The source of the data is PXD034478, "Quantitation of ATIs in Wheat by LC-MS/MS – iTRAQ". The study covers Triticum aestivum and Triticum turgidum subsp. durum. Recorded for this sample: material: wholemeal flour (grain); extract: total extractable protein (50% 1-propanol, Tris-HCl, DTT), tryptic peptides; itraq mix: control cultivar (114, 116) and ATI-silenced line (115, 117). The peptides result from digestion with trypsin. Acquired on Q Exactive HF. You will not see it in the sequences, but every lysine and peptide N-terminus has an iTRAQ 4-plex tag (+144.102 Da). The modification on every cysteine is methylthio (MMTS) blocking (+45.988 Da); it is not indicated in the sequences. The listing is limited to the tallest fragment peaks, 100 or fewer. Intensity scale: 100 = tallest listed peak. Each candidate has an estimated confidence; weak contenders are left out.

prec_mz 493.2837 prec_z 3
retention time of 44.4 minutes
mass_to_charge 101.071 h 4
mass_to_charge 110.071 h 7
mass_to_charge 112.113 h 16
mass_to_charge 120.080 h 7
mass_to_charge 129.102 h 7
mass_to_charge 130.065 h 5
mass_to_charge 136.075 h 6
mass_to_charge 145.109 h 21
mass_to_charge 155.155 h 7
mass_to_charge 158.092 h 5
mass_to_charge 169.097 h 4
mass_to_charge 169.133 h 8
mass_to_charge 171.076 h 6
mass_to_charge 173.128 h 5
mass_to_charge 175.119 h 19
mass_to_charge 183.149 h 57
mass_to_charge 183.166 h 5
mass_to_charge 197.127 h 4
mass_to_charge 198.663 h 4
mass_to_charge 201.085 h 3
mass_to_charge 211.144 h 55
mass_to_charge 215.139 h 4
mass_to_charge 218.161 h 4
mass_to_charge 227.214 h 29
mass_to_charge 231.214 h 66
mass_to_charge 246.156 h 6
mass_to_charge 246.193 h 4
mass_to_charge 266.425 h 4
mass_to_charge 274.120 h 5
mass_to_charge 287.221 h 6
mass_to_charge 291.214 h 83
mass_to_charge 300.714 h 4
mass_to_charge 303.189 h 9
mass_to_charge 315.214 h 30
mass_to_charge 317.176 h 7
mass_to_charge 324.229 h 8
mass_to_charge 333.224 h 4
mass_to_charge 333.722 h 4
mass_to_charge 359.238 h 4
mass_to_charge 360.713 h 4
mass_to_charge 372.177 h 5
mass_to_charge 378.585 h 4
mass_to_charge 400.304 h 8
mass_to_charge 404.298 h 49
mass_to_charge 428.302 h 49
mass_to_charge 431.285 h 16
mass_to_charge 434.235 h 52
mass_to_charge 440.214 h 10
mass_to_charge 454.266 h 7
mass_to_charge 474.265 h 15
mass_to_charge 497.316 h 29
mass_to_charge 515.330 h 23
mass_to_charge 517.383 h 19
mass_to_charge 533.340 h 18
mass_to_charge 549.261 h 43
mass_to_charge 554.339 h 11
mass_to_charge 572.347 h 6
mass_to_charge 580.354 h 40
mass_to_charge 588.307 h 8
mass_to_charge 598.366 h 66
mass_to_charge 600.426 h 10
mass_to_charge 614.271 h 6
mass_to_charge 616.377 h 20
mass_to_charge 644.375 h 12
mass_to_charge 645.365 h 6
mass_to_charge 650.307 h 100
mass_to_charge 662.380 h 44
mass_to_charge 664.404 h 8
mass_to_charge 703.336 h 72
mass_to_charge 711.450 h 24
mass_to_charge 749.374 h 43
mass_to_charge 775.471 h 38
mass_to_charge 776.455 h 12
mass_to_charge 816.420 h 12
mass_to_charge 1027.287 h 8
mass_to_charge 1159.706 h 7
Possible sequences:
1) AVLSTLVTDSTAR (0.99)
Elemental formula: C60[13C]3H112N17[15N]O22; Error: +1.6 ppm; Share of listed intensity explained: 38%; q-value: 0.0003; Measured neutral mass: 1476.829 Da; Order not fixed by the main ion series: A1-V2, S10-T11
Ion assignments: whole tag 145.109, y1-NH3 158.092, y1 175.119, y2 246.156, a2 287.221, b2 315.214, a3 400.304, b3 428.302, y4 434.235, b4-H2O 497.316, b4 515.330, y5 549.261, b5-H2O 598.366, b5 616.377, y6 650.307, b6-H2O 711.450, y7 749.374